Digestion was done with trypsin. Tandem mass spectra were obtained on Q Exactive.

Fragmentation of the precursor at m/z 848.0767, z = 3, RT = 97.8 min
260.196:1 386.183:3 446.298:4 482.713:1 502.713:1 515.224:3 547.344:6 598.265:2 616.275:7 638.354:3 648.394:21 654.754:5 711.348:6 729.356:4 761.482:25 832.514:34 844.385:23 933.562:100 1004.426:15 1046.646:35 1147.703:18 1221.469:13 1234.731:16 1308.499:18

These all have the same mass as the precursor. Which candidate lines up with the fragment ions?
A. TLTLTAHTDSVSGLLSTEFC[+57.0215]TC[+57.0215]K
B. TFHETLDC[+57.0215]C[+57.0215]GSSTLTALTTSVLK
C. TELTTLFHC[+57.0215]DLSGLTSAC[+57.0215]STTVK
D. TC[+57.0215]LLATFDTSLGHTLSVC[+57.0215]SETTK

The answer is B. Matched b and y ions per candidate: 0 for A, 20 for B, 0 for C and 0 for D.

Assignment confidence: almost certain
Interpreted peaks:
260.196: y2+
386.183: b3+
446.298: y4+
502.713: b8++
515.224: b4+
547.344: y5+
598.265: b5-H2O+
616.275: b5+
648.394: y6+
654.754: b11++
711.348: b6-H2O+
729.356: b6+
761.482: y7+
832.514: y8+
844.385: b7+
933.562: y9+
1004.426: b8+
1046.646: y10+
1147.703: y11+
1221.469: b10+
1234.731: y12+
1308.499: b11+